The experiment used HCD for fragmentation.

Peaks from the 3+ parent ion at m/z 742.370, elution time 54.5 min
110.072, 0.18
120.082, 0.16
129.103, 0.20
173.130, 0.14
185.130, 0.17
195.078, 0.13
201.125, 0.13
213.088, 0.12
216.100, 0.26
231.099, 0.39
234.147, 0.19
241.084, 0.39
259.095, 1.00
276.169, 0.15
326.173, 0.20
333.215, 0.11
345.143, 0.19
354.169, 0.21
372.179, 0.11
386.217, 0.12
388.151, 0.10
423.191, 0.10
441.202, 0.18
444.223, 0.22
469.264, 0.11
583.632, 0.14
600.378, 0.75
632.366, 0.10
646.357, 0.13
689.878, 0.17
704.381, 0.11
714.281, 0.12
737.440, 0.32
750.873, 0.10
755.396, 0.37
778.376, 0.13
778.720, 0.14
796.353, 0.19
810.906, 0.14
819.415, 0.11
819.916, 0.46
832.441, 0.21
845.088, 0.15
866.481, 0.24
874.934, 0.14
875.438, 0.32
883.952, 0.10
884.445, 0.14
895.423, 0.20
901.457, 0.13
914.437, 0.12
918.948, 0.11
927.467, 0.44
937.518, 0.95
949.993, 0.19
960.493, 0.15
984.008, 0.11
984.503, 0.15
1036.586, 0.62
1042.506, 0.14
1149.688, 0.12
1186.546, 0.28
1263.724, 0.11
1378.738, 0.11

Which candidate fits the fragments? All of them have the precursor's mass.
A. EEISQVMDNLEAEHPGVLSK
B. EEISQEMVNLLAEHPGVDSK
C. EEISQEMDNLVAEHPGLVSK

Pick C, EEISQEMDNLVAEHPGLVSK.

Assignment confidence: secure, 99%
Explained peaks: 110.072 H immonium | 129.103 y1-H2O | 173.130 internal IS-CO | 201.125 internal IS | 216.100 internal SQ | 231.099 a2 | 234.147 y2 | 241.084 b2-H2O | 259.095 b2 | 333.215 y3 | 345.143 internal SQE | 354.169 b3-H2O | 372.179 b3 | 441.202 b4-H2O | 469.264 y9(2+) | 600.378 y6 | 632.366 y12(2+) | 689.878 y13(2+) | 737.440 y7 | 755.396 y14(2+) | 810.906 y15-H2O(2+) | 819.916 y15(2+) | 866.481 y8 | 874.934 y16-H2O(2+) | 875.438 y16-NH3(2+) | 883.952 y16(2+) | 918.948 y17-NH3(2+) | 927.467 y17(2+) | 937.518 y9 | 984.008 y18(2+) | 984.503 y18(2+)+i | 1036.586 y10 | 1263.724 y12 | 1378.738 y13